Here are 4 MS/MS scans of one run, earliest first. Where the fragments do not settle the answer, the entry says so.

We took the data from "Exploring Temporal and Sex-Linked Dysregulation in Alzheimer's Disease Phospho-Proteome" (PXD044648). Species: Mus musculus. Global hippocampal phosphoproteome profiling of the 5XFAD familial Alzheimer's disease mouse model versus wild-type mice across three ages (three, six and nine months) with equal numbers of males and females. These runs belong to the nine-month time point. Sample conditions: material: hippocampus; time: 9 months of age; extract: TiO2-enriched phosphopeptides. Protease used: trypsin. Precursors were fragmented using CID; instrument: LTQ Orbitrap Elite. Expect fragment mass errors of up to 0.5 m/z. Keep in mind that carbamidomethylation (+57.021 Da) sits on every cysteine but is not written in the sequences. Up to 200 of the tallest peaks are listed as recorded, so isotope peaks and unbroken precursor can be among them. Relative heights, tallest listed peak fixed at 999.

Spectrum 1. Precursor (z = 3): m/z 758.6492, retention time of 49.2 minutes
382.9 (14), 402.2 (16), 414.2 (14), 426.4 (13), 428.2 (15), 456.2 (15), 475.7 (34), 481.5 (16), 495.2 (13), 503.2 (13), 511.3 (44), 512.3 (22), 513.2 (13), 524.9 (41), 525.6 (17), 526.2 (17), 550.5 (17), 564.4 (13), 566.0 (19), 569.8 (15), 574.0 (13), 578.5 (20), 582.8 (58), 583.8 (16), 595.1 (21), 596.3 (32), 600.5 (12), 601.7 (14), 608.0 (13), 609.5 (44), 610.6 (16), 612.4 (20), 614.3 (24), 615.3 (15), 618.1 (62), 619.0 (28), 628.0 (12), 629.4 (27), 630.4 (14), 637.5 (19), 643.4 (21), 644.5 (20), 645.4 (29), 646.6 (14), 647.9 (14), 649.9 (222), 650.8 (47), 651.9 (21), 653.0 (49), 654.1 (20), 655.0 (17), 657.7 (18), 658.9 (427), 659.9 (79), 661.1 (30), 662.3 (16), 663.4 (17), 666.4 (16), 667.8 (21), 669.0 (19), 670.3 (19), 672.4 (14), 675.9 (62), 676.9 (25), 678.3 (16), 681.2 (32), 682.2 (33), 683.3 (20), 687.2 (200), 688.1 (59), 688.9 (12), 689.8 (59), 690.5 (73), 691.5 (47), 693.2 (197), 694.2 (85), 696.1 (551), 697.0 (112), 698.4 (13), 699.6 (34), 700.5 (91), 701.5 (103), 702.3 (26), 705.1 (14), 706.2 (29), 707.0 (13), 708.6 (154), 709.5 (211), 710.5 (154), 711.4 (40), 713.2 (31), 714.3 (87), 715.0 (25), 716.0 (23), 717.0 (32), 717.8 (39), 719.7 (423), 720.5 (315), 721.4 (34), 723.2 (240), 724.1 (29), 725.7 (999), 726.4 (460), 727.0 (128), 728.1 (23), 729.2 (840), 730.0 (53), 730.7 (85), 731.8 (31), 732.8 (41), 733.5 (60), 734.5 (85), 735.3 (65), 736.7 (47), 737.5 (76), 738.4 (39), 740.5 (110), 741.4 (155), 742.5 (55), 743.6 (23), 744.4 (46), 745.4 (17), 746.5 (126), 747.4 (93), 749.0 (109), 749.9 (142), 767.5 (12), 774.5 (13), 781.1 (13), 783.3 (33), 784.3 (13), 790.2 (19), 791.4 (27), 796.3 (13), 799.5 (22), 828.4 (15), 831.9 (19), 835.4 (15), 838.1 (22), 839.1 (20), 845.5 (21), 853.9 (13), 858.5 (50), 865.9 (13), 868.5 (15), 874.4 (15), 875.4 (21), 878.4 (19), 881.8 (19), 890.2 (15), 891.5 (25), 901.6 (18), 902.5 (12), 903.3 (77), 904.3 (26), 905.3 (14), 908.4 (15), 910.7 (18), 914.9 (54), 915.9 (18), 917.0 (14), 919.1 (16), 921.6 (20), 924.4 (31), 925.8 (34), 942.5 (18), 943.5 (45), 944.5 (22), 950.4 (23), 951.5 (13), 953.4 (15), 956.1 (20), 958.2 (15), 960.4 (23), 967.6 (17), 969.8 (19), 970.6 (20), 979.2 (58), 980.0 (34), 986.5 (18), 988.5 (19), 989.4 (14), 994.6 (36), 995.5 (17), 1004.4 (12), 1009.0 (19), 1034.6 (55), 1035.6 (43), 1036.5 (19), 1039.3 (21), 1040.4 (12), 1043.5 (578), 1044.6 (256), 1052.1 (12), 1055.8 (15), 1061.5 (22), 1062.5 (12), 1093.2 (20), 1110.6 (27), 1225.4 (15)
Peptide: DHRTS[+79.9663]ASDVDADNNHLGAEVA
Estimated probability: 55%
Other contenders: DHRT[+79.9663]SASDVDADNNHLGAEVA - 25%; DHRTSAS[+79.9663]DVDADNNHLGAEVA - 20%
Identified fragments for the first candidate: y(7) or b(19) 3+ at 696.1, precursor-H3PO4 3+ at 725.7, b(20) 3+ at 729.2, b(8) at 950.4, b(19)-H3PO4 2+ at 994.6, b(19) 2+ at 1043.5, y(11) at 1110.6

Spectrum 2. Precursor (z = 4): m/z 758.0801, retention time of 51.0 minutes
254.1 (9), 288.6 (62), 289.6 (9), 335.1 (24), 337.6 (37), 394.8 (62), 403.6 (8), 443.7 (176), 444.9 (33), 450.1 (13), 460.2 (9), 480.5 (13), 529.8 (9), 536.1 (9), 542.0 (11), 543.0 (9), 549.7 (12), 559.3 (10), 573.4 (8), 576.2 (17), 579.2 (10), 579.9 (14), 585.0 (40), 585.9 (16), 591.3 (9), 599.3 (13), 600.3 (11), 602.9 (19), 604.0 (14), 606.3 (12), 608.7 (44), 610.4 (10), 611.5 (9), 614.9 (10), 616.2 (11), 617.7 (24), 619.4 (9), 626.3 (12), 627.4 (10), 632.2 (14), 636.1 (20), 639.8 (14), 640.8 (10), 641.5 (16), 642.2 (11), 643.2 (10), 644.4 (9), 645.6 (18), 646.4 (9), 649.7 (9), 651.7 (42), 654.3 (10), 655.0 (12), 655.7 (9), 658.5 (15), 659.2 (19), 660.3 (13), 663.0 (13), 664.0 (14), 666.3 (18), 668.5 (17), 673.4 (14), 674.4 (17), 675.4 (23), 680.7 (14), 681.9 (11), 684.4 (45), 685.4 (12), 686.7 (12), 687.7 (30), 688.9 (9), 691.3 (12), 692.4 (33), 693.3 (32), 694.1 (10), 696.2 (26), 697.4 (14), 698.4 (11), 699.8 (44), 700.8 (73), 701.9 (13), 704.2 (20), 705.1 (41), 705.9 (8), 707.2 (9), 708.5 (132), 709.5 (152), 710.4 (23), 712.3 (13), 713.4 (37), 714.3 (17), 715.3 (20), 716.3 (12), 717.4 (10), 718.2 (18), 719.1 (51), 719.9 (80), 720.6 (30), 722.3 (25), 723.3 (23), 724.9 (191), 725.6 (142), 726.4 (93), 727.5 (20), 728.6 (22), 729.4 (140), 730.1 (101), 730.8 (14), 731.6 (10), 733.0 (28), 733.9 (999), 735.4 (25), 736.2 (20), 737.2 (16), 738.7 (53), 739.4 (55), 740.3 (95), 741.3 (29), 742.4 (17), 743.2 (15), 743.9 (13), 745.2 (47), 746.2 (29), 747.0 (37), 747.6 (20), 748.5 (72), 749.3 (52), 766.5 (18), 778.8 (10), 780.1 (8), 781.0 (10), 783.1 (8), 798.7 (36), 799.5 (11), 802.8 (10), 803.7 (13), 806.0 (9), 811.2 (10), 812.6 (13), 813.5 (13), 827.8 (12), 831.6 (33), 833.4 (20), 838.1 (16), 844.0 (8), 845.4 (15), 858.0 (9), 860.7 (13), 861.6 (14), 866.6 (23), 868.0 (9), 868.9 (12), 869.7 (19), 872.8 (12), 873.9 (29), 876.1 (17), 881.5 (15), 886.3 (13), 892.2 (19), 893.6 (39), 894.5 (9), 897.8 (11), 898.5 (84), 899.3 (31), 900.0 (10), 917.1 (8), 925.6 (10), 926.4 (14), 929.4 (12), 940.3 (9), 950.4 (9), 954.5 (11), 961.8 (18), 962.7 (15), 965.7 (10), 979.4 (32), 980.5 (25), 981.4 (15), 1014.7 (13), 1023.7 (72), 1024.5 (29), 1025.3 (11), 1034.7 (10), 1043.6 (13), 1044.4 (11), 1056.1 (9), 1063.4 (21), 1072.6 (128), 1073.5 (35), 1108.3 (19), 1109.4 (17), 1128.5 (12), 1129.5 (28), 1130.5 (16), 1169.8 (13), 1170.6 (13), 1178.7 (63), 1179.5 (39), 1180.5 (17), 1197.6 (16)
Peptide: RRPPS[+79.9663]PDPNTKVS[+79.9663]EEAESQQWDTSK
Estimated probability: 45%
Other contenders: RRPPS[+79.9663]PDPNT[+79.9663]KVSEEAESQQWDTSK - 45%; RRPPS[+79.9663]PDPNTKVSEEAES[+79.9663]QQWDTSK - 5%
Identified fragments for the first candidate: y(3) at 335.1, b(7)-H3PO4 2+ at 394.8, b(7) 2+ or b(8)-H3PO4 2+ at 443.7, y(18)-H2O 3+ at 709.5, precursor-H3PO4 4+ at 733.9, y(8) at 979.4, y(8) M+1 at 980.5, y(18) 2+ at 1072.6, y(20) 2+ at 1178.7

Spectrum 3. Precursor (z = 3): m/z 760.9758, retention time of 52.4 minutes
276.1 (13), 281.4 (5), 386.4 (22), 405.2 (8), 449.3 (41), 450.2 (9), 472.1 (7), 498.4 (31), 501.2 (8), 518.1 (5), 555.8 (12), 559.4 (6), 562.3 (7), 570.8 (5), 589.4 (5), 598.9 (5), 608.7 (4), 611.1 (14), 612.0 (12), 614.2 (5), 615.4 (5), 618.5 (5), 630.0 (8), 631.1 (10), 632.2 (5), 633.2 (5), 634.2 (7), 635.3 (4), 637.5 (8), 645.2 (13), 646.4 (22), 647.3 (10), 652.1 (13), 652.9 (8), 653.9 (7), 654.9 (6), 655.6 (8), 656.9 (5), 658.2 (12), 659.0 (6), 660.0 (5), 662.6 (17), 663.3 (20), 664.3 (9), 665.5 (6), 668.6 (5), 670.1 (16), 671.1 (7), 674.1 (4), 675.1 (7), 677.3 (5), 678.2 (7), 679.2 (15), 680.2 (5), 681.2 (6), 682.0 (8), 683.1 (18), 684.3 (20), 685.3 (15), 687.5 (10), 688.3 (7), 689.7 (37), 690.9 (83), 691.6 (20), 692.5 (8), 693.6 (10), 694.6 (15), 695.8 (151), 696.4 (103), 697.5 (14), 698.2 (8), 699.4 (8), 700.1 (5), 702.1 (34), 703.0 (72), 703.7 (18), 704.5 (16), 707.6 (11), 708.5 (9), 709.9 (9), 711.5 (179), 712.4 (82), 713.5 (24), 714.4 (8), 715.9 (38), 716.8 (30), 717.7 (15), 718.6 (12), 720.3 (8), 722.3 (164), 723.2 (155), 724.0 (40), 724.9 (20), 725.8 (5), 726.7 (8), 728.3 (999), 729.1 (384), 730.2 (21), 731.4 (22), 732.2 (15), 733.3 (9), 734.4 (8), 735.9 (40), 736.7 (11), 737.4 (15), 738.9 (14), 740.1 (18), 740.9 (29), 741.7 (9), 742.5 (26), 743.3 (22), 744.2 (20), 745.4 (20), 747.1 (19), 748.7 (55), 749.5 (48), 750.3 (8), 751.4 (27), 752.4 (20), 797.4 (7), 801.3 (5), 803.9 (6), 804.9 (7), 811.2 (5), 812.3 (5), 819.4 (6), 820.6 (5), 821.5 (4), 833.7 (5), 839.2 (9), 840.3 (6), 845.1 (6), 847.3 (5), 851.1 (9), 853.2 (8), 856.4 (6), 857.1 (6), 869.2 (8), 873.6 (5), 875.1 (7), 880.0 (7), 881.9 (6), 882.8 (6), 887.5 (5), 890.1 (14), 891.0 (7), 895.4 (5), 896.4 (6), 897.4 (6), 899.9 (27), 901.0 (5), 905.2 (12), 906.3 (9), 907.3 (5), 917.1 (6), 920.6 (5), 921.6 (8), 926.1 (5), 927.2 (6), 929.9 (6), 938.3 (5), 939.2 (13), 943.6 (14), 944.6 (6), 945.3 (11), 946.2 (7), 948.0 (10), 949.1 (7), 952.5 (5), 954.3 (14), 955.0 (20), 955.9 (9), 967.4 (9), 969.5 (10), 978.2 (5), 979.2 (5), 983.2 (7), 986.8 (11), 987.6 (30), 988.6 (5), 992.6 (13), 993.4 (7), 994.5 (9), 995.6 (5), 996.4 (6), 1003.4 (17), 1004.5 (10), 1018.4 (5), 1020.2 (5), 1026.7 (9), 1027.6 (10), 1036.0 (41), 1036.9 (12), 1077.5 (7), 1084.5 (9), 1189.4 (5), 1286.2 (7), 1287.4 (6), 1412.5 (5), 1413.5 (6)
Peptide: LPSSSS[+79.9663]EMGSQDGS[+79.9663]PLRETR
Estimated probability: 45%
Other contenders: LPSSSSEMGS[+79.9663]QDGS[+79.9663]PLRETR - 30%; LPSSS[+79.9663]SEMGSQDGS[+79.9663]PLRETR - 15%
Identified fragments for the first candidate: y(6) 2+ at 386.4, y(8)-H3PO4 2+ at 449.3, y(8) 2+ at 498.4, y(19)-H3PO4 3+ or y(18) 3+ at 690.9, precursor-H3PO4 3+ at 728.3, y(16)-H3PO4 2+ at 899.9

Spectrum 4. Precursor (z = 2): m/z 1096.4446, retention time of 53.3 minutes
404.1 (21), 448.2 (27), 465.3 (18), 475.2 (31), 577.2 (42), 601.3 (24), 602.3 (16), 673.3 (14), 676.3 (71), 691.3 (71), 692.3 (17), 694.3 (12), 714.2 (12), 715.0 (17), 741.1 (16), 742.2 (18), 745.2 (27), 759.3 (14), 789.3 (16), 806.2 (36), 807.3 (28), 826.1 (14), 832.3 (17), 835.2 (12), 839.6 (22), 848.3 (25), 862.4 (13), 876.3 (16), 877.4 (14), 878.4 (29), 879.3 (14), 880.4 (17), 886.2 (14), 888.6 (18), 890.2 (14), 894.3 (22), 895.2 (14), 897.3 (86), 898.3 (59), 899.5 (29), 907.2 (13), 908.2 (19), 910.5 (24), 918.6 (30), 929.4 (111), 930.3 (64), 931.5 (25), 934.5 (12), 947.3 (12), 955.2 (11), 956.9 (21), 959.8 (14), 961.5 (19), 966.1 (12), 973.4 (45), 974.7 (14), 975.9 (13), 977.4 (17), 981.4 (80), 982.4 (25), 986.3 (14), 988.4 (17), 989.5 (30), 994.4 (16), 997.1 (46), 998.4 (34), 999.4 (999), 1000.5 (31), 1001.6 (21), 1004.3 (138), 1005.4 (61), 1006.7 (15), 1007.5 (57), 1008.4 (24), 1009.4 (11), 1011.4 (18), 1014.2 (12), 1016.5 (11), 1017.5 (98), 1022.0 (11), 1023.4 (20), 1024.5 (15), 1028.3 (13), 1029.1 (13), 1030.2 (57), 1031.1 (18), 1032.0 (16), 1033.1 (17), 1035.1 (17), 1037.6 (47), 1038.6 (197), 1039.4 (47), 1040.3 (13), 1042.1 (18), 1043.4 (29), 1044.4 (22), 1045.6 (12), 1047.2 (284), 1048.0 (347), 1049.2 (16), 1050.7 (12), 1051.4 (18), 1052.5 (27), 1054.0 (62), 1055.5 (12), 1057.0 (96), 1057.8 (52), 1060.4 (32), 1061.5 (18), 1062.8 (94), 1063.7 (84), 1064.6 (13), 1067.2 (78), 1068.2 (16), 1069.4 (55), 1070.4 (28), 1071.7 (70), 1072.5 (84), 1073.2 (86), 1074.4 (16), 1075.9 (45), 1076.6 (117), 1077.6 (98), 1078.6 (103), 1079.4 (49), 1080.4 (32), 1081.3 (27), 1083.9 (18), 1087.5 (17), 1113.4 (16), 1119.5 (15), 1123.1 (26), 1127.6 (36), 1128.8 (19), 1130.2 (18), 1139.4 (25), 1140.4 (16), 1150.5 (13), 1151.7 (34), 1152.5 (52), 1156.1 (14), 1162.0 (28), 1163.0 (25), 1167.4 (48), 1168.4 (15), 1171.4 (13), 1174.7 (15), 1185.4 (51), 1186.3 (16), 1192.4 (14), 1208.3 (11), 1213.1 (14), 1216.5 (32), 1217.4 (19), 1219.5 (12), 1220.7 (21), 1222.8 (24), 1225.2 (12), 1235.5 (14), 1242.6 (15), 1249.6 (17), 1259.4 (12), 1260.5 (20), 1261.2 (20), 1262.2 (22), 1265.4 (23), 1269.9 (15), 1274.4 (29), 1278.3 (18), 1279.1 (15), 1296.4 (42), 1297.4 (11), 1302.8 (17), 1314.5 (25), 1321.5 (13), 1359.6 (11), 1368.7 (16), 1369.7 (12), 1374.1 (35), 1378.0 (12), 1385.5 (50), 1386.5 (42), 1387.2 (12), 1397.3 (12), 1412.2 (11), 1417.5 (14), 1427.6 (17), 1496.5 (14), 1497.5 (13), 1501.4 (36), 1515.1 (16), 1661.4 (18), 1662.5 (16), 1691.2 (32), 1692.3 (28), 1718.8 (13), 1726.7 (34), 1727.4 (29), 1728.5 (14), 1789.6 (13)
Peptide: ICEQFEAET[+79.9663]PTDSEATQR
Estimated probability: 90%
Identified fragments: y(3) at 404.1, y(4) at 475.2, y(6) at 691.3, y(6) M+1 at 692.3, y(7) at 806.2, b(7) at 878.4, b(7) M+1 at 879.3, b(8)-H2O at 989.5, y(9) at 1004.3, y(9) M+1 at 1005.4, b(8) at 1007.5, b(8) M+1 at 1008.4, y(10) at 1185.4, y(10) M+1 at 1186.3, y(11)-H3PO4 at 1216.5, y(11)-H3PO4 M+1 at 1217.4, y(11)-H2O at 1296.4, y(11)-H2O M+1 at 1297.4, y(11) at 1314.5, y(12) at 1385.5